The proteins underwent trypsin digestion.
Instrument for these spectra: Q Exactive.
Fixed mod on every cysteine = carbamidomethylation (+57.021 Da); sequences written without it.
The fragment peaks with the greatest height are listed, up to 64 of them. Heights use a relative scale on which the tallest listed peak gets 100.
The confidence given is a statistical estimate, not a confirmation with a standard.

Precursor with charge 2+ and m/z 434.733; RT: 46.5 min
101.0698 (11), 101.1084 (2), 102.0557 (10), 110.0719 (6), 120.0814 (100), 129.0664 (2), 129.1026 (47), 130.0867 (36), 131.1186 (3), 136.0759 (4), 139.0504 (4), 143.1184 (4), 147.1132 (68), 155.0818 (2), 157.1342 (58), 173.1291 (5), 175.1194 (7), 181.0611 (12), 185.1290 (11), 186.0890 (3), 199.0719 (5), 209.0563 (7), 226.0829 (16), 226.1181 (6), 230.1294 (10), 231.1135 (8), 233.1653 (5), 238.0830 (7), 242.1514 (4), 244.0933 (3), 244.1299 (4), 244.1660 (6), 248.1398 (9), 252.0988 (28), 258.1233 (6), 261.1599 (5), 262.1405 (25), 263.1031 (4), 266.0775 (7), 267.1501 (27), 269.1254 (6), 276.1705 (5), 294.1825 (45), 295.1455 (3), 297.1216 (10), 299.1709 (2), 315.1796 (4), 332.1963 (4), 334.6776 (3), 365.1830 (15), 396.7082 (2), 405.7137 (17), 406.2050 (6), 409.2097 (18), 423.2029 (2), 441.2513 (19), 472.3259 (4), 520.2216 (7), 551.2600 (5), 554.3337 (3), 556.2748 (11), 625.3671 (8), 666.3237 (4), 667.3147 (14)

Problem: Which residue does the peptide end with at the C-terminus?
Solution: Lysine, written K.

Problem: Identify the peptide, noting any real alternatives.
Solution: {"ALQFFDK": "highly likely, 95%"}

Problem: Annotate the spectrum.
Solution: 101.0698 -> Q immonium, 101.1084 -> K immonium, 120.0814 -> F immonium, 129.1026 -> y1-H2O, 130.0867 -> y1-NH3, 147.1132 -> y1, 157.1342 -> a2, 185.1290 -> b2, 242.1514 -> LQ internal, 244.1299 -> y2-H2O, 262.1405 -> y2, 263.1031 -> FD internal, 267.1501 -> FF-CO internal, 295.1455 -> FF internal, 409.2097 -> y3, 423.2029 -> QFF internal, 556.2748 -> y4, 666.3237 -> y5-H2O, 667.3147 -> y5-NH3

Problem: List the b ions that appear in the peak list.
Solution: b2.

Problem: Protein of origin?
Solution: Cyclic nucleotide-binding domain protein (FUT82_12820, A0A0B7H2L8, Treponema phagedenis), residues 300 to 306.